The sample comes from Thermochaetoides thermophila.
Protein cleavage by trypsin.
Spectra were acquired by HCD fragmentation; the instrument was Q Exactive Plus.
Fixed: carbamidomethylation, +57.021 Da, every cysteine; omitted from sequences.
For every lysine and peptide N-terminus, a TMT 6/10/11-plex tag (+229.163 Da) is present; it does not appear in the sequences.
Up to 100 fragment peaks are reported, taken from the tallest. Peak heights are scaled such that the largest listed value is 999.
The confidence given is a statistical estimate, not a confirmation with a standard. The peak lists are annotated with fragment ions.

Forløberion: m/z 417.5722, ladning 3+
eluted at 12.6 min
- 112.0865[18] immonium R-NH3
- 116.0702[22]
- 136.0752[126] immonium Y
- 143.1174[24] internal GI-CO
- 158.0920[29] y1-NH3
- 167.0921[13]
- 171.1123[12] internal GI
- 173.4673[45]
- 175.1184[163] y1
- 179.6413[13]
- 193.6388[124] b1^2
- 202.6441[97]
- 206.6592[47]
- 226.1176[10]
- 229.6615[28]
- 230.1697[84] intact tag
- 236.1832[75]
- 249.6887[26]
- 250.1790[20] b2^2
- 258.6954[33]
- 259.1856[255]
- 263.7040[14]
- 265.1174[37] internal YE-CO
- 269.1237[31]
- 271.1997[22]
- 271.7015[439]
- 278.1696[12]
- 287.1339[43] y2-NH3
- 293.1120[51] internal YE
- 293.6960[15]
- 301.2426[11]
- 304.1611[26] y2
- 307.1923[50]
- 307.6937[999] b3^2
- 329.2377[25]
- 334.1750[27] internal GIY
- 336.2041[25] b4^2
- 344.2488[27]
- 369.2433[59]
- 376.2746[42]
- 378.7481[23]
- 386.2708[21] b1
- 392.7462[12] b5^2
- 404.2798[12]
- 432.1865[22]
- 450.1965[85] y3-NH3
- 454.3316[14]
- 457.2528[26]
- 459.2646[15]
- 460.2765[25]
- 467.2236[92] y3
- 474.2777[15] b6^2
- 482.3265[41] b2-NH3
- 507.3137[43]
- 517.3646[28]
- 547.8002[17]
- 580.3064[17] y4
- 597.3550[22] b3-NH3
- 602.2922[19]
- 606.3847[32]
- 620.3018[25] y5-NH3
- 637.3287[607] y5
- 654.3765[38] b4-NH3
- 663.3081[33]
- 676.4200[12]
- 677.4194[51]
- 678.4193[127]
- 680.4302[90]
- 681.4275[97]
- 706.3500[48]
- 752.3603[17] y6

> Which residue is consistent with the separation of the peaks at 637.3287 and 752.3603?
Here the gap is 115.0316, a match for asparagine (N) with deamidation with its residue mass of 115.0269.

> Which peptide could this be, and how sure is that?
RLN[Deamidated]GIYER, probability 0.99

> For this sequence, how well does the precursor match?
From the calculated m/z, 417.5733, an error of -2.7 ppm follows.